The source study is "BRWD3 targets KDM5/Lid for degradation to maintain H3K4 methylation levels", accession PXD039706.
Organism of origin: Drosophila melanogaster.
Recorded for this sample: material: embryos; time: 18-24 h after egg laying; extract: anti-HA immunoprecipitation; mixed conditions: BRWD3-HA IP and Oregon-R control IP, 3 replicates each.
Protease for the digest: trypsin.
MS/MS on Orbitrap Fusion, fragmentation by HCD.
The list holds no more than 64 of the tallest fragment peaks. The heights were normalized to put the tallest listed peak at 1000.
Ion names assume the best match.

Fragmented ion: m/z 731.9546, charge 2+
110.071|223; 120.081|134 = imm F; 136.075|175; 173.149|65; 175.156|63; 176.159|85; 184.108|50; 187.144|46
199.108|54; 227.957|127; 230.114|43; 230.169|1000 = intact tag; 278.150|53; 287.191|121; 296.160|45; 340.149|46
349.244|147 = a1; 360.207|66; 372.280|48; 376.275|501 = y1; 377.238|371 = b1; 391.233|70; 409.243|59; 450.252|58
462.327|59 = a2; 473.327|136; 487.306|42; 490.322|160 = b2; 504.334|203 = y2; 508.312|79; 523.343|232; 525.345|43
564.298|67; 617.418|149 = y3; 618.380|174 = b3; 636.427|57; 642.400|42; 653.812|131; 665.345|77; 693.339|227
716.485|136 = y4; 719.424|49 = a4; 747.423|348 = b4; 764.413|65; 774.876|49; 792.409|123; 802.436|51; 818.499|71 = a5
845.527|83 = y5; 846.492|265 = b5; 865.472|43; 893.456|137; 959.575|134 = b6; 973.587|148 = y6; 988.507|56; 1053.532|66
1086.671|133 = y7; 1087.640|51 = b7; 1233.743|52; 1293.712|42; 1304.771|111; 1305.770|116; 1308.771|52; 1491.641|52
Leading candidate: [TMT6plex]-FIQEVLQK[TMT6plex]
Est. probability: 0.99
Formula: C63[13C]8H117N13[15N]2O17 | Share of listed intensity explained: 54% | Organism: Drosophila melanogaster | Observed mass: 1461.895 Da | Stretches of unproven order: none